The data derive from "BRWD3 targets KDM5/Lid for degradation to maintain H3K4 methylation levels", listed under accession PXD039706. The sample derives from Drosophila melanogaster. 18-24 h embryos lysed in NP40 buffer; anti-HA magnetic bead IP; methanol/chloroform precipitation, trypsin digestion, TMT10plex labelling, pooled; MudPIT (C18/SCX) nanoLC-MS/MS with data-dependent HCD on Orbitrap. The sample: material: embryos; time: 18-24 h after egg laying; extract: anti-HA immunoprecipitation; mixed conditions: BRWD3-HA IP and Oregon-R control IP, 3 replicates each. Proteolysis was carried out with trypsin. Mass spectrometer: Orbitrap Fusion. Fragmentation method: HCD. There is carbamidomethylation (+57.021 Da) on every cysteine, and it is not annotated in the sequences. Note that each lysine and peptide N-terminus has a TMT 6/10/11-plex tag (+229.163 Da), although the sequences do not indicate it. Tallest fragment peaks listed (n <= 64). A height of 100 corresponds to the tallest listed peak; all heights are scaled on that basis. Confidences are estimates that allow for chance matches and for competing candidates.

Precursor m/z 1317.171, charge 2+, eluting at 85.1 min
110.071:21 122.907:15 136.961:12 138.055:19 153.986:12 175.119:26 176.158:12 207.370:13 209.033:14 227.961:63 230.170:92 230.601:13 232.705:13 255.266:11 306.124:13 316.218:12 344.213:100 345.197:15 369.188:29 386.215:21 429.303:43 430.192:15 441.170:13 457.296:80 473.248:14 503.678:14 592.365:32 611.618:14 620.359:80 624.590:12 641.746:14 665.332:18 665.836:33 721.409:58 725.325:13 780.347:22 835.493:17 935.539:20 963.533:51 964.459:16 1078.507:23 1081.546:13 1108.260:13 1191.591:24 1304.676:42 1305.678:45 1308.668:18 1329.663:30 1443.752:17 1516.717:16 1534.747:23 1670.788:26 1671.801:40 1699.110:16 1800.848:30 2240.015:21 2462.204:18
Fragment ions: H immonium = 110.071; y1 = 175.119; intact tag = 230.170; a1 = 316.218; b1 = 344.213; y3-NH3 = 369.188; y3 = 386.215; a2 = 429.303; b2 = 457.296; y4 = 473.248; a3 = 592.365; b3 = 620.359; b4 = 721.409; y6 = 780.347; a6 = 935.539; b6 = 963.533; y8 = 964.459; y9 = 1078.507; y10 = 1191.591; y11 = 1304.676; y11 isotope = 1305.678; b9 = 1329.663; y13-NH3 = 1516.717
Hits:
  NLYTLEHNDIINALCFSPNR, probability 99%
Formula: C113[13C]4H182N31[15N]O35S
Theoretical neutral mass: 2632.3271 Da
Bonds covered: 13 of 19
Protein match: Small ribosomal subunit protein RACK1 (Rack1, O18640)